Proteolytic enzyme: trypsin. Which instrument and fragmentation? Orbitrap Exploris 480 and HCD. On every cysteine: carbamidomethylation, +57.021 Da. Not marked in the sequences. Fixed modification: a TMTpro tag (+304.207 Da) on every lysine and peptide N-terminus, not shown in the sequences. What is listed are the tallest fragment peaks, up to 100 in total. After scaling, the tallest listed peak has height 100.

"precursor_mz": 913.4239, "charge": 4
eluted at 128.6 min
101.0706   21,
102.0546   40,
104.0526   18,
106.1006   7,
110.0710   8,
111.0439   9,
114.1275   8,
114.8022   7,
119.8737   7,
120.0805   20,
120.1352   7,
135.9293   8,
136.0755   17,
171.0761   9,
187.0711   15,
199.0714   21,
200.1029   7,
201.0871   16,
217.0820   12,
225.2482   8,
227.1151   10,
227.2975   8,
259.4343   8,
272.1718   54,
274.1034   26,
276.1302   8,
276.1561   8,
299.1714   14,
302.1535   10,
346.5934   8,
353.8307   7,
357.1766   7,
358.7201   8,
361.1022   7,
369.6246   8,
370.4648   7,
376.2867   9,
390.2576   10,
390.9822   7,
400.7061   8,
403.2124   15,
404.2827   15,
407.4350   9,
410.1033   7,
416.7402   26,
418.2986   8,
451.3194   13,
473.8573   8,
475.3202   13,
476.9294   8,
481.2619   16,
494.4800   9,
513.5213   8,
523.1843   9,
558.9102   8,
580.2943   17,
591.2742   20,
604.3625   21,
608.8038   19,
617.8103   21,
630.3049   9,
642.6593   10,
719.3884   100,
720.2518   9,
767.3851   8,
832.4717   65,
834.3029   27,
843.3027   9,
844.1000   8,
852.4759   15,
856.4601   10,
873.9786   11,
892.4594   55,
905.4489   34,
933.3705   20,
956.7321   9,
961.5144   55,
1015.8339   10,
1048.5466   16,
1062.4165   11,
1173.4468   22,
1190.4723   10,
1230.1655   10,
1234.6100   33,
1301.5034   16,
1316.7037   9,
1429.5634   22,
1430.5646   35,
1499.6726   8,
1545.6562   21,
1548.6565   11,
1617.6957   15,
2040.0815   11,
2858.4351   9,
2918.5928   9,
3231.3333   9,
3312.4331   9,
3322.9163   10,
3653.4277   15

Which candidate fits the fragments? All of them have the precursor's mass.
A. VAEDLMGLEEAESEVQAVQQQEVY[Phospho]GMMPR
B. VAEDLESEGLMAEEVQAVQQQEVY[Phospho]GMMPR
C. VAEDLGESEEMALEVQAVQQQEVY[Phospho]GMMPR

It's B: VAEDLESEGLMAEEVQAVQQQEVY[Phospho]GMMPR. Count the b and y ions that match: 13 for A, 16 for B and 14 for C.

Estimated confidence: very high, 99%
Peaks accounted for:
ion	m/z
immonium Q	101.07
immonium E	102.05
immonium M	104.05
immonium Y	136.08
y2	272.17
int(SEG)	274.10
int(VQA)	299.17
int(GLM)	302.15
int(EVQ)	357.18
a1	376.29
y3	403.21
b1	404.28
b2	475.32
y5	591.27
b3	604.36
b4	719.39
b5	832.47
y6	834.30
y7	933.37
b6	961.51
b7	1048.55
y8	1062.42
y9-NH3	1173.45
y9	1190.47
b9	1234.61
y10-NH3	1301.50
y11-NH3	1429.56
y11-NH3+i	1430.56
y12	1545.66